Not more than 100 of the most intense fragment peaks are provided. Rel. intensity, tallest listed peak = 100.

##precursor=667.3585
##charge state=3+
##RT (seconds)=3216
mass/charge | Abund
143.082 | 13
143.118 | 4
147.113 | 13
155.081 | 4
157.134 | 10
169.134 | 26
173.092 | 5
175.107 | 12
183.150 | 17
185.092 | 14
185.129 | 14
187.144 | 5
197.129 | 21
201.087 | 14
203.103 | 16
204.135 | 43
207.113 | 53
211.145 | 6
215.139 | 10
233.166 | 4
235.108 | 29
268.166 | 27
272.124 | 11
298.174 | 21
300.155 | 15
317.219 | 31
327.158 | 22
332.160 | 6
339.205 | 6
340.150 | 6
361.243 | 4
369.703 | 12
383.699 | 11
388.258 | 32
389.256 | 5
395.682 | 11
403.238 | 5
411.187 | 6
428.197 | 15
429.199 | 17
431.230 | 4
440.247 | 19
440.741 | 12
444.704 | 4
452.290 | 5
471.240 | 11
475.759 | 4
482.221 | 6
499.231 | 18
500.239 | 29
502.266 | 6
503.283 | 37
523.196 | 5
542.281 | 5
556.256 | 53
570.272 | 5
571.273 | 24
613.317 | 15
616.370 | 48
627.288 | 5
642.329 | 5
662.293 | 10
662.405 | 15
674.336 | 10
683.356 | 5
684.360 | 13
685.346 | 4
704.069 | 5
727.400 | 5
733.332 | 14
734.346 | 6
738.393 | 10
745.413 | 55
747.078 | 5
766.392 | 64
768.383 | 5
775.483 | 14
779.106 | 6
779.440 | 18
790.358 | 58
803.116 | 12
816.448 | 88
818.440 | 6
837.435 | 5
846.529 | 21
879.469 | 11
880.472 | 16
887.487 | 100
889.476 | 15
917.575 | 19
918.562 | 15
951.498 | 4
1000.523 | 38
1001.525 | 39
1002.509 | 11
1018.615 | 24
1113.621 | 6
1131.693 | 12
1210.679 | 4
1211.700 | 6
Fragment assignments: 147.113 (y1 +K); 204.135 (y2 +G); 317.219 (y3 +L); 388.258 (y4 +A); 503.283 (y5 +D); 616.370 (y6 +L); 745.413 (y7 +E); 816.448 (y8 +A); 887.487 (y9 +A); 235.108 (b2 +YA); 332.160 (b3 +P); 431.230 (b4 +V); 502.266 (b5 +A); 662.293 (b6 +C[+57.0215]); 733.332 (b7 +A); 790.358 (b8 +G); 727.400 (y7-H2O); 207.113 (a2); 268.166 (APV internal); 272.124 (AAE internal); 300.155 (LDA internal); 339.205 (APVA internal); 428.197 (PVAC[+57.0215] internal); 429.199 (AELD internal); 499.231 (PVAC[+57.0215]A internal); 556.256 (PVAC[+57.0215]AG internal)
Best candidate: YAPVAC[+57.0215]AGPLLAAELDALGK
Estimated probability: 99%
Modifications: carbamidomethylation on C6
Elemental formula: C90H146N22O27S
Monoisotopic mass: 1999.0448 Da
Mass error: +4.4 ppm
Share of listed intensity explained: 47%
Bonds covered: 16 of 19
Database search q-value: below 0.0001
Observed mass: 1999.054 Da
Stretches of unproven order: Y1-A2, P9-L11

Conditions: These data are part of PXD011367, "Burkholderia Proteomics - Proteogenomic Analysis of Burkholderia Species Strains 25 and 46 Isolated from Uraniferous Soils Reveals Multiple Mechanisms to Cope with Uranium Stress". The sample analysed here came from Burkholderia sp. H5.7(2011). Sample conditions: strain: SRS-46; genome: SAMN08567954; material: cells; treatment: untreated (no uranium); dose: 0 µM uranium; time: 1 day; medium: 4 M medium with 0.04% yeast extract. Proteolysis was carried out with trypsin. The mass spectrometer used for acquisition was Q Exactive.